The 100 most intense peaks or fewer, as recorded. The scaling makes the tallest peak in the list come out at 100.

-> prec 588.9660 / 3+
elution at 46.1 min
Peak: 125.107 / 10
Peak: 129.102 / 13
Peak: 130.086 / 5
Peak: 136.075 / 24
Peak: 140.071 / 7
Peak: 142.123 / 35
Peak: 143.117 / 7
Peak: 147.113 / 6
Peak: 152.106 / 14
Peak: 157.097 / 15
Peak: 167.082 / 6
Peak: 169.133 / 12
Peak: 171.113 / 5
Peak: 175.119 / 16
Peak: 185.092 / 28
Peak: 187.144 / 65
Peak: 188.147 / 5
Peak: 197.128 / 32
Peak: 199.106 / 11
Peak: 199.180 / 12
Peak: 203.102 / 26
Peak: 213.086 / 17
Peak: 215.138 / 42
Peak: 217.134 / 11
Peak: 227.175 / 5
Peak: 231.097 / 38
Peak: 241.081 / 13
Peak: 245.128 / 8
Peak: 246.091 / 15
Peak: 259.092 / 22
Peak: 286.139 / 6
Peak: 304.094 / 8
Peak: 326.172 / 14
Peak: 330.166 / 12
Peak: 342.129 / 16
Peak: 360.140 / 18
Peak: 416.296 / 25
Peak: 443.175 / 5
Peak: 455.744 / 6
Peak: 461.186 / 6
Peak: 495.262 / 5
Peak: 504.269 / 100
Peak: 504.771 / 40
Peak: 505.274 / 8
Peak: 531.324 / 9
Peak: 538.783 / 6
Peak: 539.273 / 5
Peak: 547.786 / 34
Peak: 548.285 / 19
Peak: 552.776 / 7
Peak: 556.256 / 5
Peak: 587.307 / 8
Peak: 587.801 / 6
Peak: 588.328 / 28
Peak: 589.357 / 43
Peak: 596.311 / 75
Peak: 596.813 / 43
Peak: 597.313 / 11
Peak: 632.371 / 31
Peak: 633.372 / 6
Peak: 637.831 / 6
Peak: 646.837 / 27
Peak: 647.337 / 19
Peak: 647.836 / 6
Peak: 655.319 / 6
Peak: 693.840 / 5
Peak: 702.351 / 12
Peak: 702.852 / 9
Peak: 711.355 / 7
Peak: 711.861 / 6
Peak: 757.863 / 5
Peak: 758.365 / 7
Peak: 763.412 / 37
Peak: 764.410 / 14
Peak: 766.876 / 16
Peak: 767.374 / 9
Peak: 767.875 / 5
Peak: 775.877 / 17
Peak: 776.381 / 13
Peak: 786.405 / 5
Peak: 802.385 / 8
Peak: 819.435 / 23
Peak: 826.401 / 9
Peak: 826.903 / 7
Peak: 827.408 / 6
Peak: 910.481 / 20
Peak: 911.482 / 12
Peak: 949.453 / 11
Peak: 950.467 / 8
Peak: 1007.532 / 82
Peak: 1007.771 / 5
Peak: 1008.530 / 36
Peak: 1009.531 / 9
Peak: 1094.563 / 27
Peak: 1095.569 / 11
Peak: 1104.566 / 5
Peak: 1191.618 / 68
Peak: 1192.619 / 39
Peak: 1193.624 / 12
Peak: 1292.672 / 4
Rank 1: LTEETPSPFMTDKLR
ID confidence: confident
Alternative assignments: none close
Modifications: none
Chemical formula: C77H125N19O26S
Monoisotopic mass: 1763.8764 Da
Neutral mass: 1763.876 Da
Assigned peaks: 157.097 (internal PS-CO) | 167.082 (internal PS-H2O) | 171.113 (internal TP-CO) | 175.119 (y(1)) | 185.092 (internal PS) | 187.144 (a(2)) | 188.147 (a(2) iso1) | 197.128 (b(2)-H2O) | 199.106 (internal TP) | 203.102 (internal TE-CO) | 213.086 (internal TE-H2O) | 215.138 (b(2)) | 217.134 (internal PF-CO) | 231.097 (internal TE) | 241.081 (internal EE-H2O) | 245.128 (internal PF) | 259.092 (internal EE) | 286.139 (internal TPS) | 326.172 (b(3)-H2O) | 342.129 (internal TEE-H2O) | 360.140 (internal TEE) | 416.296 (y(3)) | 455.744 (y(7)++) | 461.186 (internal TEET) | 495.262 (y(8)-H2O++) | 504.269 (y(8)++) | 504.771 (y(8)++ iso1) | 505.274 (y(8)++ iso2) | 531.324 (y(4)) | 538.783 (y(9)-H2O++) | 539.273 (y(9)-NH3++) | 547.786 (y(9)++) | 548.285 (y(9)++ iso1) | 556.256 (b(5)-H2O) | 587.307 (y(10)-H2O++) | 596.311 (y(10)++) | 596.813 (y(10)++ iso1) | 597.313 (y(10)++ iso2) | 632.371 (y(5)) | 633.372 (y(5) iso1) | 637.831 (y(11)-H2O++) | 646.837 (y(11)++) | 647.337 (y(11)++ iso1) | 647.836 (y(11)++ iso2) | 702.351 (y(12)-H2O++) | 702.852 (y(12)-H2O++ iso1) | 711.355 (y(12)++) | 711.861 (y(12)++ iso1) | 763.412 (y(6)) | 764.410 (y(6) iso1) | 766.876 (y(13)-H2O++) | 767.374 (y(13)-H2O++ iso1) | 767.875 (y(13)-H2O++ iso2) | 775.877 (y(13)++) | 776.381 (y(13)++ iso1) | 826.401 (y(14)++) | 826.903 (y(14)++ iso1) | 827.408 (y(14)++ iso2) | 910.481 (y(7)) | 911.482 (y(7) iso1) | 1007.532 (y(8)) | 1008.530 (y(8) iso1) | 1009.531 (y(8) iso2) | 1094.563 (y(9)) | 1095.569 (y(9) iso1) | 1191.618 (y(10)) | 1192.619 (y(10) iso1) | 1193.624 (y(10) iso2) | 1292.672 (y(11))

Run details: Source species: Maribacter sp. MAR_2009_72. Sample details: strain: MAR_2009_72 (DSM 29384); material: cells; medium: HaHa_100V with 0.3 g/L casamino acids; treatment: galactose; dose: 2 g/L; time: harvest at OD600 0.25. Protein cleavage by trypsin. Spectra were recorded on Q Exactive HF using HCD fragmentation.